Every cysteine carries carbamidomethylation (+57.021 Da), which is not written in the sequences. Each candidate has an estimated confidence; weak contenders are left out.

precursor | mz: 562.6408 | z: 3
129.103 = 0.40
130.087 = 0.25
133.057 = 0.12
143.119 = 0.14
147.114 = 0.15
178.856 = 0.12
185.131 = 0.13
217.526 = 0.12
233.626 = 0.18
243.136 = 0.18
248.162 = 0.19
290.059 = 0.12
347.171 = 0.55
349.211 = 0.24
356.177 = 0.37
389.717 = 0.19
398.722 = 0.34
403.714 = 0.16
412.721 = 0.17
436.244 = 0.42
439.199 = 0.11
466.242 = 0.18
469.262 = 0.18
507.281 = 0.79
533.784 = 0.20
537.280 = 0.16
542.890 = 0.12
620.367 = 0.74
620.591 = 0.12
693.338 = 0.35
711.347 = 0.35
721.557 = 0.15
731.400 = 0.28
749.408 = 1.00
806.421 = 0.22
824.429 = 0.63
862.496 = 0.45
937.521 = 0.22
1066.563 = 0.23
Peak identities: 147.114 [y1]; 248.162 [y2]; 349.211 [y3]; 436.244 [y4]; 507.281 [y5]; 620.367 [y6]; 749.408 [y7]; 862.496 [y8]; 466.242 [b4]; 233.626 [b4^2]; 537.280 [b5]; 711.347 [b7]; 356.177 [b7^2]; 824.429 [b8]; 412.721 [b8^2]; 937.521 [b9]; 469.262 [b9^2]; 1066.563 [b10]; 533.784 [b10^2]; 129.103 [y1-H2O]; 130.087 [y1-NH3]; 731.400 [y7-H2O]; 693.338 [b7-H2O]; 347.171 [b7-H2O^2]; 806.421 [b8-H2O]; 403.714 [b8-H2O^2]; 185.131 [int LA]; 243.136 [int LE]
Peptide candidates:
1. KAEHASSLLELASTTK, probability 0.99
Chemical formula: C72H124N20O26
Calculated monoisotopic mass: 1684.8996 Da
Share of listed intensity explained: 85%
Bond coverage: 11 of 15
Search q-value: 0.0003
Neutral mass: 1684.901 Da
Peptide ends: one end was not made by the enzyme

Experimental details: The digest was prepared with trypsin. The mass spectrometer used was Orbitrap Exploris 480, with HCD as the fragmentation method.